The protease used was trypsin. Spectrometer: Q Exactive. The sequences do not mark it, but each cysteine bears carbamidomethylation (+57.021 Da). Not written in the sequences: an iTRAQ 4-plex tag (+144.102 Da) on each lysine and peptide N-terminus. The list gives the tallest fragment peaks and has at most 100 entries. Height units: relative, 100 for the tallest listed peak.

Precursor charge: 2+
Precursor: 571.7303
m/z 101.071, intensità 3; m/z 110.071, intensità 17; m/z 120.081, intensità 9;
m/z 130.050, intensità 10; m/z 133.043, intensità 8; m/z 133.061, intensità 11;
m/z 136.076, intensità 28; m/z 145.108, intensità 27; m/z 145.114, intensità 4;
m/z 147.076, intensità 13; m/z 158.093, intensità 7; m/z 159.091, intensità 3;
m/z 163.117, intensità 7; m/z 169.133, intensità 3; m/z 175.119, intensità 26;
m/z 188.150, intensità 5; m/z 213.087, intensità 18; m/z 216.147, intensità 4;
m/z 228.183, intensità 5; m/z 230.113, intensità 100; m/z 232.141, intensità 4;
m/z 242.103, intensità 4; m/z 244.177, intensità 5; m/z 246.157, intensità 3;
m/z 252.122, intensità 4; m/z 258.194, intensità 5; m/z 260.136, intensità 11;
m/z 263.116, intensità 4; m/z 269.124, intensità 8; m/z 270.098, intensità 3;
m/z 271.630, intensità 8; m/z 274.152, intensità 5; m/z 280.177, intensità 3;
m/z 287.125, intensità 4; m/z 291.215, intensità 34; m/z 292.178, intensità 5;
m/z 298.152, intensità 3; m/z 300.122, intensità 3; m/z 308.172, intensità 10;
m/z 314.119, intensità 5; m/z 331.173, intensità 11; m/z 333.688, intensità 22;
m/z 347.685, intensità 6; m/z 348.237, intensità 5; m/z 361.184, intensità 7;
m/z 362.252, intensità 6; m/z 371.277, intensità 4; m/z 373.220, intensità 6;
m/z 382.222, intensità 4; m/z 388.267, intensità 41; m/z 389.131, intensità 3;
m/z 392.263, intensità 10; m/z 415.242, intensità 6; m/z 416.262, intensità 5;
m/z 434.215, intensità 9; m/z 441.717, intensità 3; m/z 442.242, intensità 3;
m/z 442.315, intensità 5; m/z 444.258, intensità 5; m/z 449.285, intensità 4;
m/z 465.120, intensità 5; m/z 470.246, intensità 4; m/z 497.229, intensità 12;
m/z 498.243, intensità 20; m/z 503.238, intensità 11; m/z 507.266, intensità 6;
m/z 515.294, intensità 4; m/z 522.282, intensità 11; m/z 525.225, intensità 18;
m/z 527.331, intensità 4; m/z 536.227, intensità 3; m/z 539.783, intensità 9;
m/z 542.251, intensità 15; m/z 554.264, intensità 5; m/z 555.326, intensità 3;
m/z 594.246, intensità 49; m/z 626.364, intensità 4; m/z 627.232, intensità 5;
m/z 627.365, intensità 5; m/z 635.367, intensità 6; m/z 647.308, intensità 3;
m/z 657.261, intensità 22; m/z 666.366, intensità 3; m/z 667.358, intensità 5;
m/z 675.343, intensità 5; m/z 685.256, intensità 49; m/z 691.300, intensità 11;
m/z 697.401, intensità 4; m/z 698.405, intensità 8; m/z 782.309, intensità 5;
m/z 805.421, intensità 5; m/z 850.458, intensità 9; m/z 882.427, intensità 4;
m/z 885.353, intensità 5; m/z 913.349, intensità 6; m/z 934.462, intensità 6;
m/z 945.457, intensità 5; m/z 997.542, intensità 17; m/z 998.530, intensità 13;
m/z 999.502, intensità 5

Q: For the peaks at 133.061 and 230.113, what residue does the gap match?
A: The gap comes to 97.052. The residue that fits is proline (P), residue mass 97.053.

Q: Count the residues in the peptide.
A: Length: 8 residues.

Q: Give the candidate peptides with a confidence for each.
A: YGCCPMPN
Confidence: firm, 98%
Other contenders: none

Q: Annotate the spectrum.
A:
230.113  y2
685.256  b4
136.076  imm. Y
145.108  whole tag
657.261  a4
525.225  b3
213.087  y2-NH3
497.229  a3
133.061  y1
308.172  b1
133.043  imm. C(cam)
913.349  b6
885.353  a6
782.309  b5
389.131  int(CPM)
280.177  a1

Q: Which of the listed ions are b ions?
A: b1, b3, b4, b5 and b6.

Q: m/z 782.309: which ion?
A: The identity of the m/z 782.309 peak is b5: the first 5 residues (YGCCP), charge 1+.

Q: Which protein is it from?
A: Progranulin (Grn, P28798), residues 228 to 235.